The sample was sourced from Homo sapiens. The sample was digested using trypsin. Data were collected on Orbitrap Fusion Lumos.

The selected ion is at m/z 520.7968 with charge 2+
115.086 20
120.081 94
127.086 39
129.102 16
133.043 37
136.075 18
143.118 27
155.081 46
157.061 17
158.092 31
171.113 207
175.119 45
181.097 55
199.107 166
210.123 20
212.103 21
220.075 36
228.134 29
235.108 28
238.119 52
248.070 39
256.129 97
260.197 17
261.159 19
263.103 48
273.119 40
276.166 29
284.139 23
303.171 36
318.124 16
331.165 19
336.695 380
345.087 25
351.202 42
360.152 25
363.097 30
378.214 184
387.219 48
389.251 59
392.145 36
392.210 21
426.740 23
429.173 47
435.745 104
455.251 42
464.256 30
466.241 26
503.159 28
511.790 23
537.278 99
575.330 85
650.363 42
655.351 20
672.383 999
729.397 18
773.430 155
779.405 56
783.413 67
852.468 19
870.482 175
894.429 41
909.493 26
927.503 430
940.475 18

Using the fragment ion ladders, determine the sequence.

The 2+ precursor ion, m/z 520.7968, has neutral mass 1039.579 Da.

y ions in order from the C-terminus, measured from water plus a proton (19.018):
y1 175.119: +156.101 = R
y2 276.166: +101.047 = T
y3 389.251: +113.085 = L/I
y4 575.330: +186.079 = W
y5 672.383: +97.053 = P
y6 773.430: +101.047 = T
y7 870.482: +97.052 = P
y8 927.503: +57.021 = G
The whole peptide (MH+) lies 113.08 above the last y ion, matching L/I

The peptide IGPTPWLTR is the match, with a theoretical mass of 1039.581 Da. Note that the steps do not separate L from I.

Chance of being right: 99%
Peaks accounted for: 175.119 is y1; 276.166 is y2; 389.251 is y3; 575.330 is y4; 672.383 is y5; 336.695 is y5 2+; 773.430 is y6; 387.219 is y6 2+; 870.482 is y7; 435.745 is y7 2+; 927.503 is y8; 464.256 is y8 2+; 171.113 is b2; 158.092 is y1-NH3; 655.351 is y5-NH3; 378.214 is y6-H2O 2+; 852.468 is y7-H2O; 426.740 is y7-H2O 2+; 909.493 is y8-H2O; 455.251 is y8-H2O 2+; 351.202 is b4-H2O; 143.118 is a2; 511.790 is precursor-H2O 2+; 127.086 is int GP-CO; 155.081 is int GP; 181.097 is int PT-H2O; 199.107 is int PT; 238.119 is int GPT-H2O; 256.129 is int GPT; 284.139 is int PW